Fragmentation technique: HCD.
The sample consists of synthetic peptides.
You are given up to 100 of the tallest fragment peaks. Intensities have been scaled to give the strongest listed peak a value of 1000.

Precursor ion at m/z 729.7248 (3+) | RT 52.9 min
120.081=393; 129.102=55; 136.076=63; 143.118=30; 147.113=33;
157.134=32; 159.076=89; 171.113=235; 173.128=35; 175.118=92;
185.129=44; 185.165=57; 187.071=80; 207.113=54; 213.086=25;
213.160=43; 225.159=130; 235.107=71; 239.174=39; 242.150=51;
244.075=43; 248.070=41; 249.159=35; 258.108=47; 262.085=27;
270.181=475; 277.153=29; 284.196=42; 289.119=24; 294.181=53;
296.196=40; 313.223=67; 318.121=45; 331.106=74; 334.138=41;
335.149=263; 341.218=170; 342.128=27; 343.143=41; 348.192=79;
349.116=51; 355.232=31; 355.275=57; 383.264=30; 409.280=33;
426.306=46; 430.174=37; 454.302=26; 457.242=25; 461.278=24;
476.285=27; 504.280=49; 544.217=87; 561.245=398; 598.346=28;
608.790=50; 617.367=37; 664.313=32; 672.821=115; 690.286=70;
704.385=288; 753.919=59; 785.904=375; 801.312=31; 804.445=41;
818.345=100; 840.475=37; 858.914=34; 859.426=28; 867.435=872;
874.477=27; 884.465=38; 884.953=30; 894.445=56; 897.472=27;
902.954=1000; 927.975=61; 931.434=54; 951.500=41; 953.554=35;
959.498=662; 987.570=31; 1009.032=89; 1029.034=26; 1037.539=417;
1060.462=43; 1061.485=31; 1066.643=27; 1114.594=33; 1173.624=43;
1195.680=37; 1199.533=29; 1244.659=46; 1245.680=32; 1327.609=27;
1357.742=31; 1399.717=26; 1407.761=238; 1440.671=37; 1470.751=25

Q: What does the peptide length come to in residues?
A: Number of residues: 18.

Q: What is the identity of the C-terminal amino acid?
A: R = arginine.

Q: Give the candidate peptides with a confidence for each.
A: IGVLAYILQREIQEPEC[Carbamidomethyl]R, probability 99%

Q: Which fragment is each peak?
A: {"175.118": "y1", "335.149": "y2", "561.245": "y4", "690.286": "y5", "818.345": "y6", "931.434": "y7", "1060.462": "y8", "608.790": "y9++", "672.821": "y10++", "785.904": "y12++", "867.435": "y13++", "902.954": "y14++", "959.498": "y15++", "1009.032": "y16++", "1037.539": "y17++", "171.113": "b2", "270.181": "b3", "383.264": "b4", "454.302": "b5", "617.367": "b6", "318.121": "y2-NH3", "544.217": "y4-NH3", "801.312": "y6-NH3", "1327.609": "y10-NH3", "664.313": "y10-NH3++", "858.914": "y13-NH3++", "894.445": "y14-NH3++", "1029.034": "y17-NH3++", "143.118": "a2", "426.306": "a5", "157.134": "int LA-CO", "185.129": "int LA", "185.165": "int VL-CO", "207.113": "int AY-CO", "213.160": "int VL", "235.107": "int AY", "242.150": "int LQ", "249.159": "int YI-CO", "258.108": "int QE", "277.153": "int YI", "284.196": "int VLA", "341.218": "int GVLA", "348.192": "int LAY", "355.232": "int ILQ", "461.278": "int LAYI", "136.076": "Imm-Y"}
Probably co-isolated: DAFSC[Carbamidomethyl]TVPDELLNRIYFK [z=3] - y1 147.113, b2 187.071, y2 294.181, b3 334.138, y3 457.242, y6 840.475, y7 953.554, y8 1066.643, y9 1195.680, y11 1407.761